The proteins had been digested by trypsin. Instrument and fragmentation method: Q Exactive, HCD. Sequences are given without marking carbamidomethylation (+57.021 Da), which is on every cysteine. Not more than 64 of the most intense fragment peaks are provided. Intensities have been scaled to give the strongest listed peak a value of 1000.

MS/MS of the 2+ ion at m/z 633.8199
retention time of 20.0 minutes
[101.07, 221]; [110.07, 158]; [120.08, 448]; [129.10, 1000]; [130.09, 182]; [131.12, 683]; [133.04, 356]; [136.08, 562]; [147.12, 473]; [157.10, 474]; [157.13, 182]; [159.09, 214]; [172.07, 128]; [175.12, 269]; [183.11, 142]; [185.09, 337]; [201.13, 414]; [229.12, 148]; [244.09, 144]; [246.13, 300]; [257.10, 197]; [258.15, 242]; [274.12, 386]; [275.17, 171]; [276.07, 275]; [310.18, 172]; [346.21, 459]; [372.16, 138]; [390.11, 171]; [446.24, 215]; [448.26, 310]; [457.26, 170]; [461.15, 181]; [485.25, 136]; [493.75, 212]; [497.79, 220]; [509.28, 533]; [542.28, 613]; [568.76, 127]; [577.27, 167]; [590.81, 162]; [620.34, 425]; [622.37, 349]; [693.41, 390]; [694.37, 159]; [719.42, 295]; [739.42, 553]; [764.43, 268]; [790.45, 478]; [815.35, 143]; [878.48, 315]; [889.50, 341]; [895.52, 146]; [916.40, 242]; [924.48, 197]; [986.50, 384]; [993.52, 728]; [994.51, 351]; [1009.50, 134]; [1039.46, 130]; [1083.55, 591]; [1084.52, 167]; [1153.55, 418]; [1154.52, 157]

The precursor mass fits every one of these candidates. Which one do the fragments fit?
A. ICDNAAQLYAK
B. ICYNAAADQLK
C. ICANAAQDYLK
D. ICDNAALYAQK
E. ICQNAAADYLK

D: ICDNAALYAQK.

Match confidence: 99%
Ions assigned: 147.12 -> y1, 275.17 -> y2, 346.21 -> y3, 509.28 -> y4, 622.37 -> y5, 693.41 -> y6, 764.43 -> y7, 878.48 -> y8, 993.52 -> y9, 1153.55 -> y10, 577.27 -> y10 2+, 274.12 -> b2, 129.10 -> y1-H2O, 130.09 -> y1-NH3, 258.15 -> y2-NH3, 568.76 -> y10-NH3 2+, 246.13 -> a2, 372.16 -> int. DNAA, 390.11 -> int. CDN, 461.15 -> int. CDNA, 101.07 -> Q immonium, 133.04 -> C(cam) immonium, 136.08 -> Y immonium